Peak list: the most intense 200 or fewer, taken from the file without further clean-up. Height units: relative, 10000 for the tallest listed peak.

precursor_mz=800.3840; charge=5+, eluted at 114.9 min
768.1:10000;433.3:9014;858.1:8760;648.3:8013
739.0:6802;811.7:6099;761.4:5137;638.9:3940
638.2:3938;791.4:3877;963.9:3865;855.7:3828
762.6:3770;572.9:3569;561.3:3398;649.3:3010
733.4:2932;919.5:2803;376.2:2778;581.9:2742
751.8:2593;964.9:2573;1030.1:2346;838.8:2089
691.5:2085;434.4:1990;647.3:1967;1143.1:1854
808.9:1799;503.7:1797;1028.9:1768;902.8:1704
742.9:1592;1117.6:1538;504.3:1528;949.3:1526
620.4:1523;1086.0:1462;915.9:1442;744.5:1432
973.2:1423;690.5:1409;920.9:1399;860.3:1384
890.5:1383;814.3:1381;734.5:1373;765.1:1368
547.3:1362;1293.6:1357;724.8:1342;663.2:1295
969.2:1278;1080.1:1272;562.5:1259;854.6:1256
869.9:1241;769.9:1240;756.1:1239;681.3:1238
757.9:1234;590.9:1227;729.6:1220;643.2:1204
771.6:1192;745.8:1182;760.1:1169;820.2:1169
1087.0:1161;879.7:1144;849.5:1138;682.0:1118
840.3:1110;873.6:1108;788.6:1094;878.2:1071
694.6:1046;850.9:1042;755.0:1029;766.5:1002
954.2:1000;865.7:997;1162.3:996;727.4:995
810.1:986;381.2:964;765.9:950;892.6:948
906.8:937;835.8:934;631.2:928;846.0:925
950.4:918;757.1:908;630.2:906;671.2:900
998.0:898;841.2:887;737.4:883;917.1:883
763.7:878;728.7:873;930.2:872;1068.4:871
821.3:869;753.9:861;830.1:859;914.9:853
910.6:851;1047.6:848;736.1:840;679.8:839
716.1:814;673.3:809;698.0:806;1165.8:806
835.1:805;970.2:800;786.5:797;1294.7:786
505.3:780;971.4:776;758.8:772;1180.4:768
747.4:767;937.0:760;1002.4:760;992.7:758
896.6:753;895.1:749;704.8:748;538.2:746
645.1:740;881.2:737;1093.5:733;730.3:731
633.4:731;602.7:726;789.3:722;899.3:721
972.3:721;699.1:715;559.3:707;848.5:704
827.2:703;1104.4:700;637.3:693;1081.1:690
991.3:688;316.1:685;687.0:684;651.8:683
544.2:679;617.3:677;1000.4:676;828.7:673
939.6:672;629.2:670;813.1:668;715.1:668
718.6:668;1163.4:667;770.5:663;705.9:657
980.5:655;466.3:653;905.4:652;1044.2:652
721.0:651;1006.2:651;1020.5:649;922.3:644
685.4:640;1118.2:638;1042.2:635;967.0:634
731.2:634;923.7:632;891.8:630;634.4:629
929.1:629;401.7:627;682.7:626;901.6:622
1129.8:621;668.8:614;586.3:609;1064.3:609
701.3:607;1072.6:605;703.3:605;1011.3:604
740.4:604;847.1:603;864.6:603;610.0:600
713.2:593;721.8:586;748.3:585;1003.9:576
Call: [+229.1629]-FQDLSEGSSISQLSFAEDIS[+79.9663]ADEDDQILSQGK[+229.1629] (moderate, 70%) / [+229.1629]-FQDLSEGSSISQLS[+79.9663]FAEDISADEDDQILSQGK[+229.1629] (very low, 10%) / [+229.1629]-FQDLSEGSSIS[+79.9663]QLSFAEDISADEDDQILSQGK[+229.1629] (very low, 10%)
These differ only in where the modification sits.
Source protein: Ribosomal RNA processing protein 1 homolog B (RRP1B, Q14684); Position in protein: 331-362
Fragment matches under the best match:
mz,ion
376.2,y1
433.3,y2
434.4,y2 iso1
561.3,y3
562.5,y3 iso1
620.4,b3
648.3,y4
649.3,y4 iso1
733.4,b4
734.5,b4 iso1
739.0,y11(2+)
761.4,y5
858.1,y13(2+)
963.9,b16(2+)
1086.0,b18(2+)
1093.5,b8
1117.6,y8
1293.6,b10
1294.7,b10 iso1

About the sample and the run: The sample comes from Homo sapiens. Conditions of this sample: strain: HEK293T; material: cells; extract: phosphopeptide enrichment (Fe-NTA); fraction: 5. Peptides were generated by digestion with trypsin. The fragmentation method was CID, and the measurements were made on Orbitrap Fusion Lumos. Fragment tolerance: 0.5 m/z.